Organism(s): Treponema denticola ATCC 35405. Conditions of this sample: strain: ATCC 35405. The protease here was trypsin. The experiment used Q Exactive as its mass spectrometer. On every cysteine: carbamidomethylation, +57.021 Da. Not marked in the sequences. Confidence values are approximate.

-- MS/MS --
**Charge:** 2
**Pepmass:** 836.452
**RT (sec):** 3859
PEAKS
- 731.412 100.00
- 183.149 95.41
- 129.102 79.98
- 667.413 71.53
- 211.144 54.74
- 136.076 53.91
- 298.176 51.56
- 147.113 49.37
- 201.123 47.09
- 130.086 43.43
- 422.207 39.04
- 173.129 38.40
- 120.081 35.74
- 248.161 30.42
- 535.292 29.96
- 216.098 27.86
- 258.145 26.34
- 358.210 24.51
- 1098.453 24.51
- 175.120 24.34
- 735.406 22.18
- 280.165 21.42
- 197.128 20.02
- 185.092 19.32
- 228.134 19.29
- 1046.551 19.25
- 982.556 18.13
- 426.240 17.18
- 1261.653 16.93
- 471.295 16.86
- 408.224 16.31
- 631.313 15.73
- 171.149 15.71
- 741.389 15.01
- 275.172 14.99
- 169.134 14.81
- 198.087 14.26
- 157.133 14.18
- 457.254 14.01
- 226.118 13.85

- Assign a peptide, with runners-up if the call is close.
  SLPLSQSEVPVIM[+15.9949]QK (secure, 99%)

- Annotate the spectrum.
  129.102,y1-H2O
130.086,y1-NH3
147.113,y1
173.129,a2
201.123,b2
258.145,y2-NH3
275.172,y2
280.165,b3-H2O
298.176,b3
358.210,y3-CH4SO
422.207,y3
471.295,y4-CH4SO
535.292,y4
667.413,y6-CH4SO
731.412,y6
982.556,y9-CH4SO
1046.551,y9
1261.653,y11

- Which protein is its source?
  FAD-binding protein, putative (TDE_0728, Q73PR8), residues 236 to 250.

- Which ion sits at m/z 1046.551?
  The annotation at m/z 1046.551 is y9, which stands for the last 9 residues (SEVPVIMQK), charge 1+.

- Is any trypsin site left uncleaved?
  No, none.